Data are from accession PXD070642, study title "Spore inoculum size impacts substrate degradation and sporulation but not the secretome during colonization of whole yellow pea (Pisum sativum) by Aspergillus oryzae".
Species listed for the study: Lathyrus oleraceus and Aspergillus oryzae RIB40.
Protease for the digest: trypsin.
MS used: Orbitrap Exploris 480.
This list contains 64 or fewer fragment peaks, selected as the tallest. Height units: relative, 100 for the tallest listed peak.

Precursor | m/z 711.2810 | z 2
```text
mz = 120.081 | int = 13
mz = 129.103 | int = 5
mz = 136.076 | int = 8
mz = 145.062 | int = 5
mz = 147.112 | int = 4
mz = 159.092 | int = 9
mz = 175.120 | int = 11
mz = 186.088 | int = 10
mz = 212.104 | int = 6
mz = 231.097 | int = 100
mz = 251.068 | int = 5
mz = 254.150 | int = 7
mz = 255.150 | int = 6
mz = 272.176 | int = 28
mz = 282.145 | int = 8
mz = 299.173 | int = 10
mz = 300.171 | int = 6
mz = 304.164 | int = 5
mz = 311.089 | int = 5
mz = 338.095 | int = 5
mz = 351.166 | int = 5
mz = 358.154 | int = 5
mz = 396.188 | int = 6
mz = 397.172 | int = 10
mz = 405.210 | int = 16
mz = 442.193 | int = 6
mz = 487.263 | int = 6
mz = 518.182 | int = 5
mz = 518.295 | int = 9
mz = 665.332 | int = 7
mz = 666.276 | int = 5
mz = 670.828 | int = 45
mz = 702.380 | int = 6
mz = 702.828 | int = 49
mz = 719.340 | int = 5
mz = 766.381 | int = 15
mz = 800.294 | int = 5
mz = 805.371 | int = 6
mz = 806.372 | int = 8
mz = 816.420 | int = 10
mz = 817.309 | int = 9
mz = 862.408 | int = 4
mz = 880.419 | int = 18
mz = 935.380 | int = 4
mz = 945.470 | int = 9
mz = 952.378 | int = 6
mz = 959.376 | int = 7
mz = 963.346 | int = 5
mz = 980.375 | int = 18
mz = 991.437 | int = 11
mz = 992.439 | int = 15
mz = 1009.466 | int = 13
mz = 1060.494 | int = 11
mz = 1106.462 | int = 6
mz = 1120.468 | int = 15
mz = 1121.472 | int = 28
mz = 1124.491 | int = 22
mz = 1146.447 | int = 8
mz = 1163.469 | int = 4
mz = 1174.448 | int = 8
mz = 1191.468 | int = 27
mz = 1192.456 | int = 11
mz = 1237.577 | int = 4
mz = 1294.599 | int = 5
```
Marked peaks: y2 +PD at 231.097, y4 +PN at 442.193, y8 at 959.376, b2 +GS at 145.062, b8 at 817.309, b9 +Y at 980.375, b11 +PN at 1191.468, b8-NH3 at 800.294, b9-NH3 at 963.346, b11-NH3 at 1174.448, a9 at 952.378, a11 at 1163.469, int(GHY) at 358.154, int(C[Carbamidomethyl]GHY) at 518.182, Imm-F at 120.081, Imm-Y at 136.076
Putative peptide: GSGNFC[Carbamidomethyl]GHYPNPD (0.70) or none of these (0.30)
Precursor neutral mass: 1420.547 Da